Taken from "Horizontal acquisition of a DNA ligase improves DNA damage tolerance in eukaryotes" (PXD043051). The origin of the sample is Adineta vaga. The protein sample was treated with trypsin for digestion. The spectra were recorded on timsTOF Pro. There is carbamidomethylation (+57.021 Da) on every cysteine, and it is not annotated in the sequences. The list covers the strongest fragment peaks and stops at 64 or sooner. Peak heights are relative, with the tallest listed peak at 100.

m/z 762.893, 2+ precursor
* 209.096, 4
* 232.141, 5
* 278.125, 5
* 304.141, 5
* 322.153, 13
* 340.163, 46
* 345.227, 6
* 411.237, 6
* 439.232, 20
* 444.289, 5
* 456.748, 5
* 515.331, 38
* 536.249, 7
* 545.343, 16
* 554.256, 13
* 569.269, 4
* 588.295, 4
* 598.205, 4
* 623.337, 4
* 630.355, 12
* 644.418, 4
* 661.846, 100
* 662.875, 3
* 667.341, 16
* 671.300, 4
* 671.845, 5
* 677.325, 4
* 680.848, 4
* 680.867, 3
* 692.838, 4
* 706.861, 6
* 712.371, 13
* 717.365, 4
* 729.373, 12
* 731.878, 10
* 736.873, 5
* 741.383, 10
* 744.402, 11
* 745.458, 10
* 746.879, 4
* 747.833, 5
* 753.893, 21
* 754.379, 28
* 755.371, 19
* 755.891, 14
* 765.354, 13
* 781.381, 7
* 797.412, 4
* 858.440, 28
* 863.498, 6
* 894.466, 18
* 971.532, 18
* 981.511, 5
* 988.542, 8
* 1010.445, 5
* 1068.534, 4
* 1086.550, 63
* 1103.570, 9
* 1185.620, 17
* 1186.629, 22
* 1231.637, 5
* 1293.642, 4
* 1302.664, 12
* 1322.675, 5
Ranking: {"TTHVDLNNDGIIGR": "almost certain, 99%"}
Monoisotopic mass: 1523.7692 Da; Observed mass: 1523.771 Da
Fragment ions: y12++ at 661.85; y10 at 1086.55; b3 at 340.16; y5 at 515.33; y8 at 858.44; precursor-NH3++ at 754.38; y11 isotope at 1186.63; precursor-H2O++ at 753.89; b4 at 439.23; y9 at 971.53; y11 at 1185.62; b6 at 667.34; y13++ at 712.37; b5 at 554.26; b3-H2O at 322.15; y6 at 630.36; y7 at 744.40; b5-H2O at 536.25; b7 at 781.38; a4 at 411.24; y3 at 345.23; y2 at 232.14; b9 at 1010.45; y12 at 1322.68; b12 at 1293.64; y10-H2O at 1068.53